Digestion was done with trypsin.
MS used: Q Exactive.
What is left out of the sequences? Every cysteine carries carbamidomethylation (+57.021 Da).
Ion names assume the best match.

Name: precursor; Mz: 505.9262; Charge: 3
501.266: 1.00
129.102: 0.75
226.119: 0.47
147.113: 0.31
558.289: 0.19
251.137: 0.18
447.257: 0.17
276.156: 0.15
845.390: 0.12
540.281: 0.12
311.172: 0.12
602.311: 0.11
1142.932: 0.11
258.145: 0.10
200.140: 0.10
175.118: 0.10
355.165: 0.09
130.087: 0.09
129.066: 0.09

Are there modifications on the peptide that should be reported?
None to report.

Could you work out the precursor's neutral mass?
The m/z less the proton mass (1.00728), all multiplied by 3, is 1514.757 Da.

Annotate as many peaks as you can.
147.113 y1 +K
276.156 y2 +E
501.266 y4 +PQ
251.137 y4++
602.311 y5 +T
845.390 y7 +NE
200.140 b2 +KA
558.289 b5 +ETQ
129.102 y1-H2O
130.087 y1-NH3
258.145 y2-H2O
311.172 b3-H2O
540.281 b5-H2O
226.119 PQ internal

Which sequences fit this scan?
KAETQLNETPQEK (prob. 99%)

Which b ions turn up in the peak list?
b2 and b5.

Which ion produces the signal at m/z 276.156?
Assignment for m/z 276.156: y2, i.e. the last 2 residues (EK), charge 1+.